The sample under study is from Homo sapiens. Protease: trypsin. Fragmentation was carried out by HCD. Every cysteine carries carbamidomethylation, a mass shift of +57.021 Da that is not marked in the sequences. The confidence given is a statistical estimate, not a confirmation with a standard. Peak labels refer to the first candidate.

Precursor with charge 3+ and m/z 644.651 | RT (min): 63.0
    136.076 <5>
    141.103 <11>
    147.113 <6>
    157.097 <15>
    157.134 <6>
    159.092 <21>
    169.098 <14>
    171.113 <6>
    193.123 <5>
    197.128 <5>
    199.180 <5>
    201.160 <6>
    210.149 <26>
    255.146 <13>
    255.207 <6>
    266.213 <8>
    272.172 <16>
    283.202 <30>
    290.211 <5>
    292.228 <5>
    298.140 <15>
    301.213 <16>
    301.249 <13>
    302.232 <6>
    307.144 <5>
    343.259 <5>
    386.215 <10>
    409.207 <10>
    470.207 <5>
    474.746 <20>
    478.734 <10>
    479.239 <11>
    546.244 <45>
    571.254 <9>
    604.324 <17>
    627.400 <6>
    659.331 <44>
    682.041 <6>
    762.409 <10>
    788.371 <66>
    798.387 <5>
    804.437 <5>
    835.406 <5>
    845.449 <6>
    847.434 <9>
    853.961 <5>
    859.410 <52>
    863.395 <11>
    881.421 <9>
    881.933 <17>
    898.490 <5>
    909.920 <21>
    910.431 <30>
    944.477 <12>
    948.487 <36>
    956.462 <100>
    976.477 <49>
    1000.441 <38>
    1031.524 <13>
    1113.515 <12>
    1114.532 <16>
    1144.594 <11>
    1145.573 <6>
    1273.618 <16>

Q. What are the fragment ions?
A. 272.172 [y(2) +PR] | 386.215 [y(3) +N] | 546.244 [y(4) +C] | 659.331 [y(5) +I] | 788.371 [y(6) +E] | 859.410 [y(7) +A] | 956.462 [y(8) +P] | 478.734 [y(8)++] | 881.421 [y(13)++] | 909.920 [y(14)++ +G] | 171.113 [b(2) +LG] | 604.324 [b(5) +NYR] | 976.477 [b(7) +WW] | 1273.618 [b(10) +PAE] | 255.146 [y(2)-NH3] | 948.487 [a(7)] | 141.103 [internal PA-CO] | 169.098 [internal PA] | 298.140 [internal PAE] | 571.254 [internal PAEIC] | 136.076 [immonium Y] | 159.092 [immonium W] | 479.239 [y(8)++ isotope]

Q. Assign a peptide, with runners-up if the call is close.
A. LGNYRWWPAEICNPR (firm, 99%)

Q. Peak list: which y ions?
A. y2, y3, y4, y5, y6, y7, y8, y13 and y14.

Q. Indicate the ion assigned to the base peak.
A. Identity of m/z 956.462: y(8) - the last 8 residues (PAEICNPR), charge 1+.

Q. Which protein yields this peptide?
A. Histone-lysine N-methyltransferase NSD3 (NSD3, Q9BZ95), residues 968 to 982.

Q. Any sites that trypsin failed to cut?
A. 1 found, after R5.